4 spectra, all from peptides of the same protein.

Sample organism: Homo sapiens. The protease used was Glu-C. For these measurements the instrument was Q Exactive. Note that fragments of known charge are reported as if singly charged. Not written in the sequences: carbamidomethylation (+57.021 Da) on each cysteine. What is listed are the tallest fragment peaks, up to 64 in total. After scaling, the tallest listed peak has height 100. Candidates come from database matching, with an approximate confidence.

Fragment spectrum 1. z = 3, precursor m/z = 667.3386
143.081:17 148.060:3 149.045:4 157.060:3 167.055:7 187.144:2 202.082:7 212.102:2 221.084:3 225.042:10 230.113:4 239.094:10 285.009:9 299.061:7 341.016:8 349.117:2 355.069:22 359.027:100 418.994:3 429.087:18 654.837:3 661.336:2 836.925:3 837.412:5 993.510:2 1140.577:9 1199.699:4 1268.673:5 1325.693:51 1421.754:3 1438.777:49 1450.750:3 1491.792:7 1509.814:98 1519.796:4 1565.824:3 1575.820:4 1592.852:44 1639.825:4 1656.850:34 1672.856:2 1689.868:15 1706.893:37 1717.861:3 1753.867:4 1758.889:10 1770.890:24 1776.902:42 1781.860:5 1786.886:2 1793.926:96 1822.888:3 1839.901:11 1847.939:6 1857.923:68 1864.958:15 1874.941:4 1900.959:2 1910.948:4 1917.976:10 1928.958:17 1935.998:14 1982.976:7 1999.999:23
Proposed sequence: AASNM[Oxidation]ALGKFRAALRDYE
How sure: 0.99
Annotated peaks:
143.081 17 b2
148.060 3 y1
149.045 4 ?
157.060 3 ?
167.055 7 ?
187.144 2 ?
202.082 7 int SN
212.102 2 b3-H2O
221.084 3 ?
225.042 10 ?
230.113 4 b3
239.094 10 ?
285.009 9 ?
299.061 7 ?
341.016 8 ?
349.117 2 int SNM[Oxidation]
355.069 22 ?
359.027 100 ?
418.994 3 ?
429.087 18 ?
654.837 3 y11-NH3²⁺
661.336 2 prec-H2O³⁺
836.925 3 b16-NH3²⁺
837.412 5 y7
993.510 2 y8
1140.577 9 y9
1199.699 4 ?
1268.673 5 y10
1325.693 51 y11
1421.754 3 y12-NH3
1438.777 49 y12
1450.750 3 ?
1491.792 7 y13-H2O
1509.814 98 y13
1519.796 4 ?
1565.824 3 ?
1575.820 4 ?
1592.852 44 y14-CH4SO
1639.825 4 y14-NH3
1656.850 34 y14
1672.856 2 b16-NH3
1689.868 15 b16
1706.893 37 y15-CH4SO
1717.861 3 ?
1753.867 4 y15-NH3
1758.889 10 ?
1770.890 24 y15
1776.902 42 ?
1781.860 5 ?
1786.886 2 ?
1793.926 96 y16-CH4SO
1822.888 3 ?
1839.901 11 y16-H2O
1847.939 6 ?
1857.923 68 y16
1864.958 15 y17-CH4SO
1874.941 4 ?
1900.959 2 ?
1910.948 4 y17-H2O
1917.976 10 ?
1928.958 17 y17
1935.998 14 ?
1982.976 7 ?
1999.999 23 prec

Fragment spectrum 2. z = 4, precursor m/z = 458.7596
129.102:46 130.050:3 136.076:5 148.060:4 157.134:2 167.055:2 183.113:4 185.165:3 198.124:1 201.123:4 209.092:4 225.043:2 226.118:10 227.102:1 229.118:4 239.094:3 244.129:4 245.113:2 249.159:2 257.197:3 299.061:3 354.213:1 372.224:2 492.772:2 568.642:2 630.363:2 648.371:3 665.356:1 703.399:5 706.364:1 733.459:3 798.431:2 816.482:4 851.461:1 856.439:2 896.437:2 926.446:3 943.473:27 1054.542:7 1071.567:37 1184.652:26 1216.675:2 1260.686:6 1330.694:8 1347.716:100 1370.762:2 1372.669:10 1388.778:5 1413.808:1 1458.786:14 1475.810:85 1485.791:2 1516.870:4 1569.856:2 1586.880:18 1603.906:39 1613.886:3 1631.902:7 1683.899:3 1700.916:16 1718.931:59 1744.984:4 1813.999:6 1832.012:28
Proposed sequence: LDKKYIKGYYRRAAS
How sure: 0.99
Annotated peaks:
129.102 46 ?
130.050 3 ?
136.076 5 imm(Y)
148.060 4 ?
157.134 2 ?
167.055 2 ?
183.113 4 ?
185.165 3 ?
198.124 1 ?
201.123 4 a2
209.092 4 ?
225.043 2 ?
226.118 10 ?
227.102 1 ?
229.118 4 b2
239.094 3 ?
244.129 4 int DK
245.113 2 ?
249.159 2 ?
257.197 3 int KK
299.061 3 ?
354.213 1 ?
372.224 2 b6-H2O²⁺
492.772 2 ?
568.642 2 ?
630.363 2 b5-H2O
648.371 3 b5
665.356 1 y11-H2O²⁺
703.399 5 ?
706.364 1 y6-NH3
733.459 3 ?
798.431 2 ?
816.482 4 ?
851.461 1 y14-NH3²⁺
856.439 2 ?
896.437 2 ?
926.446 3 y8-NH3
943.473 27 y8
1054.542 7 y9-NH3
1071.567 37 y9
1184.652 26 y10
1216.675 2 ?
1260.686 6 ?
1330.694 8 y11-NH3
1347.716 100 y11
1370.762 2 ?
1372.669 10 ?
1388.778 5 ?
1413.808 1 ?
1458.786 14 y12-NH3
1475.810 85 y12
1485.791 2 ?
1516.870 4 ?
1569.856 2 ?
1586.880 18 y13-NH3
1603.906 39 y13
1613.886 3 ?
1631.902 7 ?
1683.899 3 ?
1700.916 16 y14-H2O
1718.931 59 y14
1744.984 4 ?
1813.999 6 ?
1832.012 28 prec

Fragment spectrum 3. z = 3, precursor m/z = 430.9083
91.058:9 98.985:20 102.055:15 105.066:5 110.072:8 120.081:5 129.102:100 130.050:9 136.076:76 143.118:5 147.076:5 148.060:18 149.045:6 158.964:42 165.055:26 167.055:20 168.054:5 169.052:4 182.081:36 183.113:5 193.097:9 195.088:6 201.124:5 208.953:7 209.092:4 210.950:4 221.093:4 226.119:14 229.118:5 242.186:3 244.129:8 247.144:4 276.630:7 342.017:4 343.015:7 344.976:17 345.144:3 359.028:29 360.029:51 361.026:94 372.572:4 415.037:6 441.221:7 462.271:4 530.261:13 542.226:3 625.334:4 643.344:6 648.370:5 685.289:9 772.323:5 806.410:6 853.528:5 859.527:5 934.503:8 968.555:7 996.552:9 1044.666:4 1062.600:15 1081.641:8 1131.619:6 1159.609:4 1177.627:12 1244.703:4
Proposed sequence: LDKKYIKGYY
How sure: 0.99
Annotated peaks:
91.058 9 ?
98.985 20 ?
102.055 15 ?
105.066 5 ?
110.072 8 ?
120.081 5 ?
129.102 100 ?
130.050 9 ?
136.076 76 imm(Y)
143.118 5 ?
147.076 5 ?
148.060 18 ?
149.045 6 ?
158.964 42 ?
165.055 26 ?
167.055 20 ?
168.054 5 ?
169.052 4 ?
182.081 36 y1
183.113 5 ?
193.097 9 ?
195.088 6 ?
201.124 5 a2
208.953 7 ?
209.092 4 ?
210.950 4 ?
221.093 4 ?
226.119 14 ?
229.118 5 b2
242.186 3 ?
244.129 8 ?
247.144 4 ?
276.630 7 ?
342.017 4 ?
343.015 7 ?
344.976 17 ?
345.144 3 y2
359.028 29 ?
360.029 51 ?
361.026 94 ?
372.572 4 ?
415.037 6 ?
441.221 7 ?
462.271 4 int YIKG
530.261 13 y4
542.226 3 ?
625.334 4 ?
643.344 6 y5
648.370 5 b5
685.289 9 ?
772.323 5 ?
806.410 6 y6
853.528 5 ?
859.527 5 ?
934.503 8 y7
968.555 7 ?
996.552 9 ?
1044.666 4 ?
1062.600 15 y8
1081.641 8 ?
1131.619 6 ?
1159.609 4 y9-H2O
1177.627 12 y9
1244.703 4 ?

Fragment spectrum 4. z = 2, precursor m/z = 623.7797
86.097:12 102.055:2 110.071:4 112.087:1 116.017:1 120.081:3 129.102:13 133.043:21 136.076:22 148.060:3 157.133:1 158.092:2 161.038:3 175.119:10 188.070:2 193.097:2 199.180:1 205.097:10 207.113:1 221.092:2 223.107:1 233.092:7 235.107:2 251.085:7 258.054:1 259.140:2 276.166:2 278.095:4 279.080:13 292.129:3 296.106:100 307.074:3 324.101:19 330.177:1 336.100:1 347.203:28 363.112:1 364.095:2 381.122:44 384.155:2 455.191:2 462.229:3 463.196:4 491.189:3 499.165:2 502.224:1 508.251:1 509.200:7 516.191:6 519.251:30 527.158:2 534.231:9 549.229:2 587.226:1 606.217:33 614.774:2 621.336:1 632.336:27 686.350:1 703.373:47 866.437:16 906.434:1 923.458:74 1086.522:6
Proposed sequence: CYGYALGDATR
How sure: 0.99
Annotated peaks:
86.097 12 imm(L/I)
102.055 2 ?
110.071 4 ?
112.087 1 imm(R-NH3)
116.017 1 ?
120.081 3 ?
129.102 13 ?
133.043 21 a1
136.076 22 imm(Y)
148.060 3 ?
157.133 1 ?
158.092 2 y1-NH3
161.038 3 ?
175.119 10 y1
188.070 2 ?
193.097 2 int YG-CO
199.180 1 ?
205.097 10 ?
207.113 1 int YA-CO
221.092 2 int YG
223.107 1 ?
233.092 7 ?
235.107 2 int YA
251.085 7 ?
258.054 1 ?
259.140 2 y2-NH3
276.166 2 y2
278.095 4 ?
279.080 13 ?
292.129 3 int GYA
296.106 100 a2
307.074 3 ?
324.101 19 b2
330.177 1 y3-NH3
336.100 1 ?
347.203 28 y3
363.112 1 b3-H2O
364.095 2 ?
381.122 44 b3
384.155 2 int YGY
455.191 2 int YGYA
462.229 3 y4
463.196 4 ?
491.189 3 ?
499.165 2 ?
502.224 1 y5-NH3
508.251 1 ?
509.200 7 ?
516.191 6 ?
519.251 30 y5
527.158 2 ?
534.231 9 ?
549.229 2 ?
587.226 1 ?
606.217 33 ?
614.774 2 prec-H2O²⁺
621.336 1 ?
632.336 27 y6
686.350 1 y7-NH3
703.373 47 y7
866.437 16 y8
906.434 1 y9-NH3
923.458 74 y9
1086.522 6 y10

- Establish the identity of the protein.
  Serine/threonine-protein phosphatase 5 (PPP5C, P53041).

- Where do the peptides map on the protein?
  CYGYALGDATR (77-87), LDKKYIKGYY (91-100), LDKKYIKGYYRRAAS (91-105), AASNMALGKFRAALRDYE (103-120).

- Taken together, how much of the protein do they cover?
  The coverage comes to 41 of 499 residues, or 8%.